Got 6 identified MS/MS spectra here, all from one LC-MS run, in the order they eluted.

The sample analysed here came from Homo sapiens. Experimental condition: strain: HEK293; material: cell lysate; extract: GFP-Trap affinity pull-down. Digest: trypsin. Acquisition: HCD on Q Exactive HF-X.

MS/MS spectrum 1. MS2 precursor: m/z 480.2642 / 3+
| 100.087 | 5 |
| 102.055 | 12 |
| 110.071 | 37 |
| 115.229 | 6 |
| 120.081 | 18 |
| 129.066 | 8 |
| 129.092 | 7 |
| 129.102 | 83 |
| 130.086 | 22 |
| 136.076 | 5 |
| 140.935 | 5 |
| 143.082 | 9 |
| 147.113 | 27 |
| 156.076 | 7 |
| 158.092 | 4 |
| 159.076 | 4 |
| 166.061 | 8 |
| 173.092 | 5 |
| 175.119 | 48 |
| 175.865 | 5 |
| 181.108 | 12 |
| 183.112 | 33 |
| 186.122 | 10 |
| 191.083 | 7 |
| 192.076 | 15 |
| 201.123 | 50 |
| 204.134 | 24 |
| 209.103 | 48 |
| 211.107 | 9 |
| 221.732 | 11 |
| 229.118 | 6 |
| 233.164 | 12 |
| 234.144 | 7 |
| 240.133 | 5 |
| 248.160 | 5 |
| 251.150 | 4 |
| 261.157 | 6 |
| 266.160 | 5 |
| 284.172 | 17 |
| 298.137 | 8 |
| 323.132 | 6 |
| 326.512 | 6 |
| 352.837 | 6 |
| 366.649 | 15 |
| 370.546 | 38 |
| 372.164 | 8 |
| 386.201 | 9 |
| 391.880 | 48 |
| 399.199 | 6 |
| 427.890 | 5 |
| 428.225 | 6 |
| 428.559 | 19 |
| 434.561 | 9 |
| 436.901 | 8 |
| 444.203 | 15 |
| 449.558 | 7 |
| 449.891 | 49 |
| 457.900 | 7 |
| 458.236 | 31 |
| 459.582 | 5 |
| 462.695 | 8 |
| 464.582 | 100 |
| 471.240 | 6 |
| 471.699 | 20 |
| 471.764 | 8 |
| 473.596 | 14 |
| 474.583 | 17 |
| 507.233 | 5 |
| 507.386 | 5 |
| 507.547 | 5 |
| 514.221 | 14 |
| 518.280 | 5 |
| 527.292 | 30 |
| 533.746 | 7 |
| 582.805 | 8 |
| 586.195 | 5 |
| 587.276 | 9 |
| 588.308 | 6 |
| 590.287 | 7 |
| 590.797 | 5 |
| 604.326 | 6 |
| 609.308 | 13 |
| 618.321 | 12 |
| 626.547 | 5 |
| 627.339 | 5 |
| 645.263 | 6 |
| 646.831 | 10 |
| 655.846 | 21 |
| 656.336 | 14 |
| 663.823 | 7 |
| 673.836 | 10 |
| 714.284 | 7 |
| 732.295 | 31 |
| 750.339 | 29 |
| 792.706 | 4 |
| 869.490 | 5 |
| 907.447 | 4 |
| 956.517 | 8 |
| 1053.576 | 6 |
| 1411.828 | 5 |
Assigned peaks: immonium E 102.055; b3-18(2+) 120.081; y1-18 129.102; y1-17 130.086; y1 147.113; b2 186.122; y2 204.134; b3-17 240.133; b4 386.201; prec-17(3+) 474.583; y12-18(2+) 518.280; y12(2+) 527.292; y13-18(2+) 582.805; b7-18 609.308; b14(2+) 618.321; y14(2+) 627.339; b15(2+) 646.831; y15(2+) 655.846; y10 869.490; y11 956.517; y12 1053.576
Top hit: KGAEPSGGAARGPVGK (90%)
Cleavages seen: 7 of 15
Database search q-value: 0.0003
Protein's organism: Homo sapiens
Observed mass: 1437.771 Da

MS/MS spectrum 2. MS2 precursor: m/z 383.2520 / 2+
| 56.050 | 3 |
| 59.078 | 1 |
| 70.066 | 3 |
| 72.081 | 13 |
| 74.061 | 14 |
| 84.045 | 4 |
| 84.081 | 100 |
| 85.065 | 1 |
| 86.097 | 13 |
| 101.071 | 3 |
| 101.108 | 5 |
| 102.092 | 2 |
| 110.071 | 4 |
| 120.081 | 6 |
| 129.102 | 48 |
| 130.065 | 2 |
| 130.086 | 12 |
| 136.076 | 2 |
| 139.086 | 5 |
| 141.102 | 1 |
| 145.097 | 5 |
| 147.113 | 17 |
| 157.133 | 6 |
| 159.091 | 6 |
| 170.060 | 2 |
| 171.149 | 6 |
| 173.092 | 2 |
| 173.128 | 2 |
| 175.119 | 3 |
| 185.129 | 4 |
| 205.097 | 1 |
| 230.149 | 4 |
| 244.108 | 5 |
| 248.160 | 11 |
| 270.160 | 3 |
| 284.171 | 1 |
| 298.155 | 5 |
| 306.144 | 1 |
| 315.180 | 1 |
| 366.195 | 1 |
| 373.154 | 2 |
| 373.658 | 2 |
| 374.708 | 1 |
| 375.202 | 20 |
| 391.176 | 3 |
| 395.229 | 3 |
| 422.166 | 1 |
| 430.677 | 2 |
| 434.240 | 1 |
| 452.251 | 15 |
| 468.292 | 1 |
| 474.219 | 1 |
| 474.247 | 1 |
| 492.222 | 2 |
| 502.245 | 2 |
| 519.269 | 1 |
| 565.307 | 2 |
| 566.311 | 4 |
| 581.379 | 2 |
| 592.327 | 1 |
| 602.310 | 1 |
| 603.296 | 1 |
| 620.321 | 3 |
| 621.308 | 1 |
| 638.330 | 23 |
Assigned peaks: immonium K-17 84.081; immonium L/I 86.097; immonium K 101.108; immonium H 110.071; y1-18 129.102; y1-17 130.086; y1 147.113; a2 157.133; b2 185.129; y2 284.171; y4 468.292; y5 581.379
Top hit: ALLLAHK (90%)
Cleavages seen: 4 of 6
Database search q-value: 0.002
Protein's organism: Homo sapiens
Observed mass: 764.489 Da

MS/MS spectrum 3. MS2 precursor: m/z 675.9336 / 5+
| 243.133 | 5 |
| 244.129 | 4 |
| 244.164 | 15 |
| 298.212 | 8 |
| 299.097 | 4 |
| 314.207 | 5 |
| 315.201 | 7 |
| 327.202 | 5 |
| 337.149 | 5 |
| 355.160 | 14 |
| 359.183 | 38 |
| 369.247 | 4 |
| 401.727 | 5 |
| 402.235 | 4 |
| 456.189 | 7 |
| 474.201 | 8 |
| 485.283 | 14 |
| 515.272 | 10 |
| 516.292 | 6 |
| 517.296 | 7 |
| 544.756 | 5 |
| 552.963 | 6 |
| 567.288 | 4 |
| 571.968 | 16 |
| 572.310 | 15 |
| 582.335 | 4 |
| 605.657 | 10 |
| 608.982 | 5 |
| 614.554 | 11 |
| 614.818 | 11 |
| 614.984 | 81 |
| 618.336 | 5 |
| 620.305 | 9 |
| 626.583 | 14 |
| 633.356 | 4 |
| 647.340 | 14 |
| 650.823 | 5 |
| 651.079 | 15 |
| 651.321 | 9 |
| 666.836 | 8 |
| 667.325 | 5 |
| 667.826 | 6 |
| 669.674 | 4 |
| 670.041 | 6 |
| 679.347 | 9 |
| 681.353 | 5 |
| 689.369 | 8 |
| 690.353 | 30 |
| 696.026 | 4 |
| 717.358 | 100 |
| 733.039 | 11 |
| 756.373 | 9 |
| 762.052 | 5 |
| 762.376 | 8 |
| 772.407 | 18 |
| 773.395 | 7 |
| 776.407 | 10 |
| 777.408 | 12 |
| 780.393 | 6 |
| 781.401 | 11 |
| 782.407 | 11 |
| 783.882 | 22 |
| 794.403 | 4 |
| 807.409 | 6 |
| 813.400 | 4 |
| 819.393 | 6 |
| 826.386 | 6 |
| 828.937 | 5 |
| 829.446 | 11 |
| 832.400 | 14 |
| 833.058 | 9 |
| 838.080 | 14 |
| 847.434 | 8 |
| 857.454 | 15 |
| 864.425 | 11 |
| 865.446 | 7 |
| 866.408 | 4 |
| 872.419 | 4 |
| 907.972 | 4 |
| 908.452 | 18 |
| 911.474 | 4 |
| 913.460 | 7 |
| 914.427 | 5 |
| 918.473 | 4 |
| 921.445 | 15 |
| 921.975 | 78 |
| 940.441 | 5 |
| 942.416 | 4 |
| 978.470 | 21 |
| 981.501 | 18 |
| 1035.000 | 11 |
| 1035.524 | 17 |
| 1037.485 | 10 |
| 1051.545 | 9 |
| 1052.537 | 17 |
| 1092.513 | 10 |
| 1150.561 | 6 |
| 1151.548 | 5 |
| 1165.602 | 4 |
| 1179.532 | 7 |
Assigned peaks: y2 244.164; y3 315.201; int. PEQ-18 337.149; int. PEQ 355.160; y7(2+) 359.183; b6(2+) 401.727; int. PCTTA 474.201; b12(3+) 515.272; y5 517.296; b13(3+) 552.963; b14(3+) 571.968; b15(3+) 614.984; y6 620.305; b16(3+) 647.340; b17(3+) 690.353; y7 717.358; b18(3+) 733.039; b19(3+) 762.052; b12(2+) 772.407; y23(3+) 826.386; b13(2+) 828.937; b22(3+) 838.080; b14(2+) 857.454; y8 864.425; b15-17(2+) 913.460; y9 921.445; b15(2+) 921.975; y10 978.470; y11 1092.513; y12 1179.532
Top hit: REYKPKPREPFDLGEPEQSNGGFPCTTAPK (99%)
Cleavages seen: 18 of 29
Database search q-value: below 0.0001
Protein's organism: Homo sapiens
Observed mass: 3374.632 Da

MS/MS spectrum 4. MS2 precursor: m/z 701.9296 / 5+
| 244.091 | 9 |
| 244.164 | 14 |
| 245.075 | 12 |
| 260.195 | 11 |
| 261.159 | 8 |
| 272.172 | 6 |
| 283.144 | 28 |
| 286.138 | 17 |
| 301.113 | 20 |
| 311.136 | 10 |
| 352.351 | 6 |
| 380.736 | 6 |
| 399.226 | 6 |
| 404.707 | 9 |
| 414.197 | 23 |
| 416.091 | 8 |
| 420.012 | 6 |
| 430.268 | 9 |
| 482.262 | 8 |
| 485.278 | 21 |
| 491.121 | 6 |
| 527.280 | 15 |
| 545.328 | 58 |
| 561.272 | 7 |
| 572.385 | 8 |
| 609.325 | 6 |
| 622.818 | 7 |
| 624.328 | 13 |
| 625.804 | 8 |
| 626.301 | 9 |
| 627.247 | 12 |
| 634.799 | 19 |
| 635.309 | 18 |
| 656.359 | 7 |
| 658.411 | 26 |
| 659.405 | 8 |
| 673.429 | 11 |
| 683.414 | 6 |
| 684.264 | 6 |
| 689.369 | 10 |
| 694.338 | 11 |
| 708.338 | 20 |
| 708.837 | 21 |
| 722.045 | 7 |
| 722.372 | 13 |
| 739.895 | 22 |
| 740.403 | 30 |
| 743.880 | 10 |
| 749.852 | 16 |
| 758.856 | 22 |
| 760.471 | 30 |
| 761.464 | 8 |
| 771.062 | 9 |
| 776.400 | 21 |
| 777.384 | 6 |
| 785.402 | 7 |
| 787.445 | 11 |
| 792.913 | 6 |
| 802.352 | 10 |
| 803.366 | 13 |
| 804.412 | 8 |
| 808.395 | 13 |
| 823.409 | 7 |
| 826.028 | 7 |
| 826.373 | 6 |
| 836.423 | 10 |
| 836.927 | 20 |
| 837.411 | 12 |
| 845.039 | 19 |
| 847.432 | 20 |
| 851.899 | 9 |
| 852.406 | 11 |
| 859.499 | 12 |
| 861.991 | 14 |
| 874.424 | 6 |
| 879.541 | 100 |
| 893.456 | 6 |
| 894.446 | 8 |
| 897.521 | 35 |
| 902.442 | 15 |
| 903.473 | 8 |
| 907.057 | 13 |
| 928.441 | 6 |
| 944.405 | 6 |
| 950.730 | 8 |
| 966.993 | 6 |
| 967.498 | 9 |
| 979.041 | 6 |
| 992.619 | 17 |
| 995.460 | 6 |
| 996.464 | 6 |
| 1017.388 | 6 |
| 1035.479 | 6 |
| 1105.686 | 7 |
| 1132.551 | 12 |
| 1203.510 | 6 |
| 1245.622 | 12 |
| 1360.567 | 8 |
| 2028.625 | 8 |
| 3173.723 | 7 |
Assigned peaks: int. DAG 244.091; y2 260.195; int. GEV 286.138; b6(2+) 404.707; y5 545.328; b9(2+) 561.272; b10-18(2+) 625.804; b10-18(2+) M+1 626.301; b10(2+) 634.799; y6 658.411; b11(2+) 708.338; b11(2+) M+1 708.837; b12-18(2+) 749.852; b12(2+) 758.856; y7 787.445; b19(3+) 802.352; b6 808.395; b20(3+) 826.028; b21(3+) 845.039; b13(2+) 851.899; b13(2+) M+1 852.406; b23(3+) 907.057; y18(2+) 995.460
Top hit: KRQHEEPESFFTWFTDHSDAGADELGEVIK (90%)
Cleavages seen: 13 of 29
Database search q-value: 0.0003
Protein's organism: Homo sapiens
Observed mass: 3504.612 Da

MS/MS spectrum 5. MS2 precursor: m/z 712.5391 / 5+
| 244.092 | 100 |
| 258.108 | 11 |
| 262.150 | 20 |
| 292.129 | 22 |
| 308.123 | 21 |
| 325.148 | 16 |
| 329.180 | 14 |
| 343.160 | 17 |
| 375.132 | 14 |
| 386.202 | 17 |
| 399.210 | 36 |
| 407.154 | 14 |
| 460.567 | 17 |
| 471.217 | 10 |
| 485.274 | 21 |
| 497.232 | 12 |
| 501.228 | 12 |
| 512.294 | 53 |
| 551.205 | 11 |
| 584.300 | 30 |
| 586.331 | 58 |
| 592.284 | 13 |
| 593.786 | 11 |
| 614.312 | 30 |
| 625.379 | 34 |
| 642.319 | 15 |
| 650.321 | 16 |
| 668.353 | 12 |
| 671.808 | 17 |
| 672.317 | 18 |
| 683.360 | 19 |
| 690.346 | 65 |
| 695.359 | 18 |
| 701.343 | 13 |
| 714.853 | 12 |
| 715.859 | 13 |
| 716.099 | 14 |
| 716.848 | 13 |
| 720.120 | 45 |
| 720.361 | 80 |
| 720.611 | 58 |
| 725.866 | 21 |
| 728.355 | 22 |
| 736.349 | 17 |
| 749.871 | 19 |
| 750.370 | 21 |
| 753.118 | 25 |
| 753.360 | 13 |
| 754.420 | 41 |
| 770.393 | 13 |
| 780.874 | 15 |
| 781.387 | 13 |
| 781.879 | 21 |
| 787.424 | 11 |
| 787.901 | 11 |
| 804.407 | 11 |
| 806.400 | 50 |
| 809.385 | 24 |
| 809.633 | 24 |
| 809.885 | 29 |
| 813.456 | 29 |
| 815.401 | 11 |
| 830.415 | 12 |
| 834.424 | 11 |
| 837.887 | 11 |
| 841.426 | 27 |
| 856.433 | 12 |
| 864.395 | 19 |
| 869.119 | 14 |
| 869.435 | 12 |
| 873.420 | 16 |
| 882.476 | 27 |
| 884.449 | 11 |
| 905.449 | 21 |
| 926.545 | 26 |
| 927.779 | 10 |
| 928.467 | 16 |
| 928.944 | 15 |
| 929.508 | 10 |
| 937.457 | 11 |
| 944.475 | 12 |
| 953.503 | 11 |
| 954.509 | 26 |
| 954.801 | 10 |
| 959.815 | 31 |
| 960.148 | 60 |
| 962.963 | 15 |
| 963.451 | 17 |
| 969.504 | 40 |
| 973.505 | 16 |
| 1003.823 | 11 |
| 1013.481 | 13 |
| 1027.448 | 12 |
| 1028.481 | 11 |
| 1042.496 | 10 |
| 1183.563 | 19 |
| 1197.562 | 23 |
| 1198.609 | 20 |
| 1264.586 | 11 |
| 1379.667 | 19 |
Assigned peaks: y2 262.150; b3 308.123; int. QDM 375.132; y3 399.210; int. YQD 407.154; y12(3+) 460.567; y4 512.294; b5 551.205; y10(2+) 592.284; y5 625.379; y12(2+) 690.346; y13(2+) 725.866; y6 754.420; y14-17(2+) 781.387; y7 882.476; y22(3+) 884.449; y8 953.503; y24(3+) 959.815; y24(3+) M+1 960.148; y10 1183.563; y12 1379.667
Top hit: SGYQDMPEYENFRHLLQAPVDDAQEILHSR (90%)
Cleavages seen: 14 of 29
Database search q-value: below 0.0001
Protein's organism: Homo sapiens
Observed mass: 3557.659 Da

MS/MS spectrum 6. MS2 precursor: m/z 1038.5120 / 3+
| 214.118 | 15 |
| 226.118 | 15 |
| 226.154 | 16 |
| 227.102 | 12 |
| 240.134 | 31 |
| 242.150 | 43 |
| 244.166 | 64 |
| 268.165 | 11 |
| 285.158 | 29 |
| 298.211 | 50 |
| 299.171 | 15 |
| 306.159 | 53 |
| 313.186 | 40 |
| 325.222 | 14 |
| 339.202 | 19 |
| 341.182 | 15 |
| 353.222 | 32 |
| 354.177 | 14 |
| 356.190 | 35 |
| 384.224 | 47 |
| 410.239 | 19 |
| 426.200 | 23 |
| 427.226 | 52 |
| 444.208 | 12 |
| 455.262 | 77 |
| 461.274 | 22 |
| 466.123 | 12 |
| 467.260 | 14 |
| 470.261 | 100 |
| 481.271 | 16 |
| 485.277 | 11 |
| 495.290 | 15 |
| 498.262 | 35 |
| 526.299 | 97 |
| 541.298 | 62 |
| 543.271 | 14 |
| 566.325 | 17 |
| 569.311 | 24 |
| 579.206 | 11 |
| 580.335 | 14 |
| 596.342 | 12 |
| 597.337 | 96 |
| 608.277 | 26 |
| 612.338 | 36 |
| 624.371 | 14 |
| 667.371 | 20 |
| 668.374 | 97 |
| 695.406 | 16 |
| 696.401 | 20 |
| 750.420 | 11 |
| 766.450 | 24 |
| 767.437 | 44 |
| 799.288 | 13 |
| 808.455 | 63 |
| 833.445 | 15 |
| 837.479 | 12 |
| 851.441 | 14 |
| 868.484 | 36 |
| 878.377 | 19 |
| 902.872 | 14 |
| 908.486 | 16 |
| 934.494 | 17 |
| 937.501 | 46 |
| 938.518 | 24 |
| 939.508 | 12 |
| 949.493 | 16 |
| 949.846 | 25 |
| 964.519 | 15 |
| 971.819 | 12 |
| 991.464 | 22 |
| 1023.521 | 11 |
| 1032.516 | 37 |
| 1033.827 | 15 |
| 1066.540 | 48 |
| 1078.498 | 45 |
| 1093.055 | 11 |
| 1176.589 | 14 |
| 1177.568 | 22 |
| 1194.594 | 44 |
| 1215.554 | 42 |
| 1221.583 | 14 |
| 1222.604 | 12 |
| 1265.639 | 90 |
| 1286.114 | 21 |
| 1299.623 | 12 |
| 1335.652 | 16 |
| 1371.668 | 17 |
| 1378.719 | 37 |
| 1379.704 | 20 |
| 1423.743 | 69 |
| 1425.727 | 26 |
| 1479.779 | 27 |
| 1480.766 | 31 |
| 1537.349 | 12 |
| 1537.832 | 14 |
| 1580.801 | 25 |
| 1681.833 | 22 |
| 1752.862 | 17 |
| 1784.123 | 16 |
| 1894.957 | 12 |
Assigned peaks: y2 306.159; b5-18 426.200; b5 444.208; b6 543.271; y10(2+) 608.277; y7 878.377; y25(3+) 971.819; y8 991.464; prec-18(3+) 1032.516; y9 1078.498; y18(2+) 1093.055; y10 1215.554; y21(2+) 1286.114; b12 1299.623; y22(2+) 1335.652
Top hit: EAATAVEQEKEILLEMIHSIQNSQDMR (90%)
Cleavages seen: 10 of 26
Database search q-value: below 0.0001
Protein's organism: Homo sapiens
Observed mass: 3112.514 Da
Another precursor seems to contribute: AVAAAAAAAVTPAAIAAATTTLAQEEPVAAPEPK (3+), giving b3 242.150; y2 244.166; b4 313.186; b5 384.224; b6 455.262; y4 470.261; b7 526.299; y5 541.298; b8 597.337; y6 612.338; b9 668.374; b10 767.437; y8 808.455; b11 868.484; y9 937.501; y10 1066.540; y11 1194.594; y12 1265.639; y13 1378.719